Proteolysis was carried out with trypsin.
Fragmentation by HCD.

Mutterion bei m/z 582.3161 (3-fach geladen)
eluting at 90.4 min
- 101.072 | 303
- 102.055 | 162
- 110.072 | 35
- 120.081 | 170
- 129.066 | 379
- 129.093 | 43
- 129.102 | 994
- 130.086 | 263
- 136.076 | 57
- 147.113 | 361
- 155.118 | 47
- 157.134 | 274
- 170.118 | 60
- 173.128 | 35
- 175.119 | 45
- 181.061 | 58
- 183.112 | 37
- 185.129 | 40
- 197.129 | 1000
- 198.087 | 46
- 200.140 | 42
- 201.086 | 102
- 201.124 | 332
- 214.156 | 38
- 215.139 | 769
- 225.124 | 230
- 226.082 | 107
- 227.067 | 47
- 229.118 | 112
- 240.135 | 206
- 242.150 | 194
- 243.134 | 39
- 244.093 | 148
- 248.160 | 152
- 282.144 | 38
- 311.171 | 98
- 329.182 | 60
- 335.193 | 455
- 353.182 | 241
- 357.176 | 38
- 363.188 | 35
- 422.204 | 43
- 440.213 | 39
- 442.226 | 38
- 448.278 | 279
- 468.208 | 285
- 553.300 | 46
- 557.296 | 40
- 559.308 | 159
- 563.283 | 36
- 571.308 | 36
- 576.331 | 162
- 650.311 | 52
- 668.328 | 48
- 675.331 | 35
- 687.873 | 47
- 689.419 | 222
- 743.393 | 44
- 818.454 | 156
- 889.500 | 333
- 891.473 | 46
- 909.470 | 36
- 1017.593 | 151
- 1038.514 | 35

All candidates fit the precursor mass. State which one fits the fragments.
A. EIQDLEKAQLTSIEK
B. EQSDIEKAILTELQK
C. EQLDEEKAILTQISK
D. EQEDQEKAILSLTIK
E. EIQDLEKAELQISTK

E, namely EIQDLEKAELQISTK. Matched b and y ions stand at 6 for A, 1 for B, 4 for C, 1 for D and 11 for E.

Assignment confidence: secure, 99%
Peaks accounted for: 147.11 -> y(1) +K | 248.16 -> y(2) +T | 335.19 -> y(3) +S | 448.28 -> y(4) +I | 576.33 -> y(5) +Q | 689.42 -> y(6) +L | 818.45 -> y(7) +E | 889.50 -> y(8) +A | 1017.59 -> y(9) +K | 687.87 -> y(12)++ +DLE | 243.13 -> b(2) +EI | 129.10 -> y(1)-H2O | 130.09 -> y(1)-NH3 | 559.31 -> y(5)-NH3 | 743.39 -> y(13)-NH3++ | 225.12 -> b(2)-H2O | 353.18 -> b(3)-H2O | 468.21 -> b(4)-H2O | 909.47 -> b(8)-H2O | 1038.51 -> b(9)-H2O | 102.06 -> a(1) | 215.14 -> a(2) | 173.13 -> IS-CO internal | 183.11 -> IS-H2O internal | 200.14 -> KA internal | 201.09 -> AE internal | 201.12 -> IS internal | 214.16 -> IQ-CO internal | 229.12 -> DL internal | 242.15 -> IQ internal | 244.09 -> QD internal | 311.17 -> EKA-H2O internal | 329.18 -> EKA internal | 357.18 -> IQD internal | 442.23 -> AELQ internal | 101.07 -> imm Q